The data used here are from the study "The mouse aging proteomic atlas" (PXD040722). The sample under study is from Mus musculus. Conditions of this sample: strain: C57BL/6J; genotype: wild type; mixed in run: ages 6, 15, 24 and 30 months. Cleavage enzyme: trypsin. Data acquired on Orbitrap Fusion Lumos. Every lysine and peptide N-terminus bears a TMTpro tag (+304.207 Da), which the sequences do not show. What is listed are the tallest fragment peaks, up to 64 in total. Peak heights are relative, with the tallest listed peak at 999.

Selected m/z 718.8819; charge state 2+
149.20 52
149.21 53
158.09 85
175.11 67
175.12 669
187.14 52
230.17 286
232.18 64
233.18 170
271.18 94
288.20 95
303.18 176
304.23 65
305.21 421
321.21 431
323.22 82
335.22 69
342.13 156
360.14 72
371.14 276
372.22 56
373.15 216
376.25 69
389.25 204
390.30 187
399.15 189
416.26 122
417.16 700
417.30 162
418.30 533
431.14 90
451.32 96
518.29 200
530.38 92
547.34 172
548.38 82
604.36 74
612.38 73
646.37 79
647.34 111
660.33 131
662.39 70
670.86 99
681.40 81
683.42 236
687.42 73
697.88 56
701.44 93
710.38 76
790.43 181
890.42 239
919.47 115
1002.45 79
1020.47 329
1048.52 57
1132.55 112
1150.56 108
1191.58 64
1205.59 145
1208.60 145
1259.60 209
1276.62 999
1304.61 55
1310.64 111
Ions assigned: 175.12 [y1 +R]; 288.20 [y2 +L]; 389.25 [y3 +T]; 518.29 [y4 +E]; 647.34 [y5 +E]; 890.42 [y8 +GGE]; 418.30 [b1 +L]; 547.34 [b2 +E]; 604.36 [b3 +G]; 790.43 [b5 +GE]; 919.47 [b6 +E]; 1048.52 [b7 +E]; 158.09 [y1-NH3]; 271.18 [y2-NH3]; 372.22 [y3-NH3]; 390.30 [a1]; 305.21 [intact tag]
Match: LEGGEEETLR (very high, 99%)
Formula: C54[13C]7H102N14[15N]2O23; Theoretical neutral mass: 1435.7479 Da; Mass error: +0.9 ppm; Bonds covered: 8 of 9; Protein match: Unconventional myosin-Ic (Myo1c, Q9WTI7); Taxon: Mus musculus